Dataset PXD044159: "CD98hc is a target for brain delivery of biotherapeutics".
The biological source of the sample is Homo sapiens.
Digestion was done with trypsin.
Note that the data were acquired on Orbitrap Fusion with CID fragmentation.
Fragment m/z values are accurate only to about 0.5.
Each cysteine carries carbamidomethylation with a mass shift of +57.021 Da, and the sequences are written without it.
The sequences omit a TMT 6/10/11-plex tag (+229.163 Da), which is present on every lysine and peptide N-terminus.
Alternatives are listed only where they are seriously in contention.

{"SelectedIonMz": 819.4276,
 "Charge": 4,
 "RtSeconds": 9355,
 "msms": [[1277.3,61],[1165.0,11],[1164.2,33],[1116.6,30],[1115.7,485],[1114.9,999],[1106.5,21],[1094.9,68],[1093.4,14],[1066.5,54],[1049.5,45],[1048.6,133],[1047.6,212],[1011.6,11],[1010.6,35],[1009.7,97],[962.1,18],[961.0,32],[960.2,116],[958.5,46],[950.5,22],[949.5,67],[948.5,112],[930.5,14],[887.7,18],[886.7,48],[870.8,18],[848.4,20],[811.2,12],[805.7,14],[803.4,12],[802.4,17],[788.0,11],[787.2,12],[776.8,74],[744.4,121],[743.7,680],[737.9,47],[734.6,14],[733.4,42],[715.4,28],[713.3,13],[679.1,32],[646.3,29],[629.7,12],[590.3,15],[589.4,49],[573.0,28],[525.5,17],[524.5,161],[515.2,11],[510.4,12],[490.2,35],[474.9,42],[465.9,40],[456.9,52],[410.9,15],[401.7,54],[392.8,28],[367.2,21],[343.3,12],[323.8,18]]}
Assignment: IFVGSSQVPIVFENTDLHSYVVMNHGR, probability 90%
Modifications: only the fixed ones
Formula: C145[13C]4H229N38[15N]O42S
Precursor error: +0.2 ppm
Bond coverage: 8 of 26
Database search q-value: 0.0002
Protein: Nidogen-1 (NID1, P14543)
Location: 442-468
Matched peaks: y16(2+) at 960.2, y17(2+) +V at 1009.7, y19(2+) +PI at 1114.9, y19(3+) at 743.7, y20(2+) +V at 1164.2, b2 +IF at 490.2, b3 +V at 589.4, b4 +G at 646.3, b5 +S at 733.4, b7 +SQ at 948.5, b8 +V at 1047.6, b8(2+) at 524.5, y8-17 at 958.5, b5-18 at 715.4, b3 isotope at 590.3, b5 isotope at 734.6, b7 isotope at 949.5, b8 isotope at 1048.6